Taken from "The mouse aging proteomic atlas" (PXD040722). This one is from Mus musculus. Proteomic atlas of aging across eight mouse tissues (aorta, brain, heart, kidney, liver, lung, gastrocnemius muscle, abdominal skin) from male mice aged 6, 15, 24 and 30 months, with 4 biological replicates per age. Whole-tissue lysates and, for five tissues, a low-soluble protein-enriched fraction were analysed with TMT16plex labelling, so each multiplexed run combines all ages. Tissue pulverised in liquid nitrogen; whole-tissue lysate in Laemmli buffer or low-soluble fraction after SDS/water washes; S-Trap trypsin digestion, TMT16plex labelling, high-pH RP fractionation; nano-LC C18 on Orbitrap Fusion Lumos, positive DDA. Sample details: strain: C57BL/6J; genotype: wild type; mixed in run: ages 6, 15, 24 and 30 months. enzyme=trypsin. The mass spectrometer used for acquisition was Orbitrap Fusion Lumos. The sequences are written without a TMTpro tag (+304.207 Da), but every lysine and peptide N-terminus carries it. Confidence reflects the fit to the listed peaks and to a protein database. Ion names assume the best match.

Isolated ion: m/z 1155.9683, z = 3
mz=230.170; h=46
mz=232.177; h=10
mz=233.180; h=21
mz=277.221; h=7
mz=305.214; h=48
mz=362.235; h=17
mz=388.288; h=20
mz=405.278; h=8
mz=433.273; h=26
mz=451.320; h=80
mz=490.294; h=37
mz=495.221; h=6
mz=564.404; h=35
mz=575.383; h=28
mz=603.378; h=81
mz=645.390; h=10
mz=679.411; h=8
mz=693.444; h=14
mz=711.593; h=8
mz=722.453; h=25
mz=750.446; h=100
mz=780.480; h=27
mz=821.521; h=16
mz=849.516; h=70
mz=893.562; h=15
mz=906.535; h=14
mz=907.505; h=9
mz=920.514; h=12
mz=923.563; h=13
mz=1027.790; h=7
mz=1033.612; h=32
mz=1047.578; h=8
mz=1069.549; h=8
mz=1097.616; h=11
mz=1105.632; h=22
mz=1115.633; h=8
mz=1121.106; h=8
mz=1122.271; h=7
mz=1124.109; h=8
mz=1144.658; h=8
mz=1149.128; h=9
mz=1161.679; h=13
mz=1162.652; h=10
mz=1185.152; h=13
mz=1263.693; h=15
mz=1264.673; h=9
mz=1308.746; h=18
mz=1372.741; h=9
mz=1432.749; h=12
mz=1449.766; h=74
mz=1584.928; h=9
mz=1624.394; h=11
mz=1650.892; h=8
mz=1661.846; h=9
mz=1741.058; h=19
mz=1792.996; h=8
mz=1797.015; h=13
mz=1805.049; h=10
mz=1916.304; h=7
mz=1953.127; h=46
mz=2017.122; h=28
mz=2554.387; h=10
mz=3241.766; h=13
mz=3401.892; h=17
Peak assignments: [(451.320, "y1 +K"), (564.404, "y2 +L"), (693.444, "y3 +E"), (780.480, "y4 +S"), (893.562, "y5 +I"), (1097.616, "y7 +GM(ox)"), (1372.741, "y9 +FQ"), (1805.049, "y10 +K"), (2017.122, "y12 +PD"), (362.235, "b1 +G"), (433.273, "b2 +A"), (490.294, "b3 +G"), (603.378, "b4 +L"), (750.446, "b5 +F"), (849.516, "b6 +V"), (906.535, "b7 +G"), (1105.632, "b9 +QA"), (1162.652, "b10 +G"), (1263.693, "b11 +T"), (1449.766, "b13 +AD"), (1661.846, "b15 +PD"), (1047.578, "b16(2+) +K"), (1121.106, "b17(2+) +F"), (1161.679, "y8-64"), (1308.746, "y9-64"), (1741.058, "y10-64"), (1953.127, "y12-64"), (1432.749, "b13-17"), (405.278, "a2"), (575.383, "a4"), (722.453, "a5"), (821.521, "a6"), (645.390, "int PDK"), (920.514, "int PDKFQ"), (305.214, "cleaved tag")]
Proposed peptide: GAGLFVGQAGTADPDKFQGM(ox)ISELK (almost certain, 99%)
Calculated mass: 3464.8795 Da
Matched intensity: 73%
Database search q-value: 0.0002
Species: Mus musculus
Measured neutral mass: 3464.883 Da
Stretches of unproven order: Q8-A9, A12-D13, P14-D15, G19-M20